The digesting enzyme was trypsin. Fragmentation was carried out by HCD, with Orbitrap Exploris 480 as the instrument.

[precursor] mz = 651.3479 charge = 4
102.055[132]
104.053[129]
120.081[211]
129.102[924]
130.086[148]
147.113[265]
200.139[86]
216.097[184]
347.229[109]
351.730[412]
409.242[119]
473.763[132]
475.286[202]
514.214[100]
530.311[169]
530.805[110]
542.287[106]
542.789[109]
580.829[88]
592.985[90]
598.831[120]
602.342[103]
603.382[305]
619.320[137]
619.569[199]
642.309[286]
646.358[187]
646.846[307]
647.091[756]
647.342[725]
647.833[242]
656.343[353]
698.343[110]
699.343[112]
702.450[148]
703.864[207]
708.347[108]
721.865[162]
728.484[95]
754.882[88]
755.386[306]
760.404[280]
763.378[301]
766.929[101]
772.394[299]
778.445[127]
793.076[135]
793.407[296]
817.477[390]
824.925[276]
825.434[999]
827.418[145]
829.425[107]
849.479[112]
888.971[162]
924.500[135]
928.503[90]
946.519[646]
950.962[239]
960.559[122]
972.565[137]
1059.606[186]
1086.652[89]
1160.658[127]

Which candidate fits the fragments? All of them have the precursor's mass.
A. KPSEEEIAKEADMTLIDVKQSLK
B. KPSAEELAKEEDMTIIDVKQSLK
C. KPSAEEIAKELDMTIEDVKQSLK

Option C: KPSAEEIAKELDMTIEDVKQSLK.

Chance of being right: 99%
Interpreted peaks:
  102.06 Imm-E
  104.05 Imm-M
  129.10 y1-H2O+
  130.09 y1-NH3+
  147.11 y1+
  200.14 internal AK
  216.10 internal QS
  347.23 y3+
  351.73 y6++
  409.24 y7++
  473.76 y8++
  475.29 y4+
  514.21 internal PSAEE
  530.31 y9++
  542.29 b10++
  542.79 b10++ iso1
  580.83 y10++
  592.99 y15+++
  598.83 b11++
  603.38 y5+
  619.32 y22++++
  619.57 y22++++ iso1
  642.31 b6+
  646.85 p-H2O++++
  647.09 p-NH3++++
  647.34 b12-H2O++
  647.83 b12-NH3++
  656.34 b12++
  702.45 y6+
  703.86 y12++
  721.87 b13++
  755.39 b7+
  760.40 y13++
  763.38 b14-H2O++
  772.39 b14++
  793.08 y21+++
  793.41 y21+++ iso1
  817.48 y7+
  824.93 y14++
  825.43 y22+++
  888.97 y15++
  924.50 y16++
  928.50 y8-H2O+
  946.52 y8+
  950.96 b17++
  1059.61 y9+
  1160.66 y10+